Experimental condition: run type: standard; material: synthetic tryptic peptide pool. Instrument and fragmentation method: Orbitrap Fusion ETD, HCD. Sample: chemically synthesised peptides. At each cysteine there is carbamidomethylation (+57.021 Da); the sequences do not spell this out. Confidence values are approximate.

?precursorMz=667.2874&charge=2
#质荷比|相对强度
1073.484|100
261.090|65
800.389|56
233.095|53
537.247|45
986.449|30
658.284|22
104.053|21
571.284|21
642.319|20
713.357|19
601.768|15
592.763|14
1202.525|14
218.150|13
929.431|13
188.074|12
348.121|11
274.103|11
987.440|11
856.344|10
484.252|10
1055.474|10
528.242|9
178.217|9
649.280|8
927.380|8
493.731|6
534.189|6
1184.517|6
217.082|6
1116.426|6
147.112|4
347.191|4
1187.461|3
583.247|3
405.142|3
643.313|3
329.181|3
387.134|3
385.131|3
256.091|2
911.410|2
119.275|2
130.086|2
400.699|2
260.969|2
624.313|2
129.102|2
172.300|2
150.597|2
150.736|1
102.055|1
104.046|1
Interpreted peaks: imm E (102.055), imm M (104.053), y1-H2O (129.102), y1-NH3 (130.086), y1 (147.112), int(ES) (217.082), y2 (218.150), a2 (233.095), int(ESG-H2O) (256.091), b2 (261.090), int(ESG) (274.103), y3-H2O (329.181), y3 (347.191), b3 (348.121), b4-H2O (387.134), y8 2+ (400.699), b4 (405.142), y4 (484.252), y10 2+ (493.731), y11-H2O 2+ (528.242), b5 (534.189), y11 2+ (537.247), y5 (571.284), y12-H2O 2+ (592.763), y12 2+ (601.768), y6-H2O (624.313), y6 (642.319), y6 M+1 (643.313), precursor-H2O 2+ (658.284), y7 (713.357), y8 (800.389), y9-H2O (911.410), y9 (929.431), y10 (986.449), y10 M+1 (987.440), y11-H2O (1055.474), y11 (1073.484), b11 (1116.426), y12-H2O (1184.517), b12 (1187.461), y12 (1202.525)
Leading candidate: MESGESAASHEAK
ID confidence: 99%
Not ruled out: none close
Elemental formula: C52H84N16O23S; Theoretical neutral mass: 1332.5616 Da; Matched intensity: 91%; Cleavages seen: 12 of 12; Specificity: one end was not made by the enzyme; Order not fixed by the main ion series: none